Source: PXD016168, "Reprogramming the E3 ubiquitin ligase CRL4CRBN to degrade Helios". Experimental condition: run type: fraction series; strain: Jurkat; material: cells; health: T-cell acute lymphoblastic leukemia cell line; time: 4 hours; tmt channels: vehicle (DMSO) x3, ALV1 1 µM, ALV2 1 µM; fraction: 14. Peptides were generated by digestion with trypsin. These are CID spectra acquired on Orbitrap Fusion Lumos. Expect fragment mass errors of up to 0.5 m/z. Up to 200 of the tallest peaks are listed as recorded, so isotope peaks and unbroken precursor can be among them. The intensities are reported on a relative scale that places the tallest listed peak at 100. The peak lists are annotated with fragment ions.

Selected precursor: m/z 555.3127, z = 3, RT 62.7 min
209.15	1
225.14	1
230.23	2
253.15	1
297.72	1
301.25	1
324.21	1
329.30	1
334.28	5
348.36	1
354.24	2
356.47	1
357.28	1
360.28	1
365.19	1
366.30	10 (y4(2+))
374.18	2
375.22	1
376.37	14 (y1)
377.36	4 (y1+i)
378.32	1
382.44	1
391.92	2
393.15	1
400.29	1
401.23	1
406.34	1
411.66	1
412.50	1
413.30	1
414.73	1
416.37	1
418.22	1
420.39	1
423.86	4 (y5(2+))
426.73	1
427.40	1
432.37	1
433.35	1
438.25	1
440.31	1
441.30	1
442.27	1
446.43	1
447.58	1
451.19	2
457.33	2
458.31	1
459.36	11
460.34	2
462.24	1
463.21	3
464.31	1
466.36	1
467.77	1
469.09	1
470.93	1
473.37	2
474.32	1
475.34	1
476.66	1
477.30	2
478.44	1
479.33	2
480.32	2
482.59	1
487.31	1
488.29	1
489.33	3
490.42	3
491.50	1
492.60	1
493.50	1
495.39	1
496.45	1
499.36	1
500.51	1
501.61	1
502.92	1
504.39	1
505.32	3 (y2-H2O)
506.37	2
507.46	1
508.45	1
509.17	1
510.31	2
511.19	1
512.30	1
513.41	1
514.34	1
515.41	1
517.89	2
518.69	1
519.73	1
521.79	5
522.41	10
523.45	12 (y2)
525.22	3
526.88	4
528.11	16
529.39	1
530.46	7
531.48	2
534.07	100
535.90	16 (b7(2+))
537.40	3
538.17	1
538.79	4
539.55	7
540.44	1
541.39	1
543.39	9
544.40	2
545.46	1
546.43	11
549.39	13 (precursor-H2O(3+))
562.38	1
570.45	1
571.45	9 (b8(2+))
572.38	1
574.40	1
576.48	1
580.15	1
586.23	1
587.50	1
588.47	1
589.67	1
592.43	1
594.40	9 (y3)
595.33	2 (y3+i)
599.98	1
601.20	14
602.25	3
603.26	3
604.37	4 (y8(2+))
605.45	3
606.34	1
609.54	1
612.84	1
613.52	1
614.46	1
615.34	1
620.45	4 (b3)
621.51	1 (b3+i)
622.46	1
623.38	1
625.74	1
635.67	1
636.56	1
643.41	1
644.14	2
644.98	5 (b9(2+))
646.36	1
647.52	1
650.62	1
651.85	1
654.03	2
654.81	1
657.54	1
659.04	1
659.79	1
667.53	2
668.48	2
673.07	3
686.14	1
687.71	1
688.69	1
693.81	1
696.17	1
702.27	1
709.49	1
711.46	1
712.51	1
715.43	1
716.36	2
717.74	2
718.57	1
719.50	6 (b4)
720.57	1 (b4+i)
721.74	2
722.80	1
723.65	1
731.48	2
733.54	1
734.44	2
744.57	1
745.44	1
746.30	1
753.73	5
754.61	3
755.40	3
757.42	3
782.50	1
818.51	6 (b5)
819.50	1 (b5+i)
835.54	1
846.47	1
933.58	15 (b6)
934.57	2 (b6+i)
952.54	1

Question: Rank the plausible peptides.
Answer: [TMT6plex]-VQYVVDHAM[Oxidation]K[TMT6plex] - almost certain, 99%